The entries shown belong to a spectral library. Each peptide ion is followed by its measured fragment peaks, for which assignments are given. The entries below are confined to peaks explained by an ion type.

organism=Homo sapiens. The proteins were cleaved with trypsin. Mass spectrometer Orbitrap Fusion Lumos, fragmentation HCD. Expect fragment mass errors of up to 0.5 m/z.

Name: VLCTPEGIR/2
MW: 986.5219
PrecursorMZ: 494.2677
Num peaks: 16
175.11 6 y1
185.13 72 a2
213.12 24 b2
316.10 6 b3
345.21 9 y3
417.23 3 b4
554.21 4 y5-NH3
571.25 31 y5
572.21 11 y5 isotope
672.24 12 y6
673.33 7 y6 isotope
757.25 4 y7-H2O
775.30 100 y7
776.31 40 y7 isotope
888.35 15 y8
889.43 8 y8 isotope
Est. probability: 99%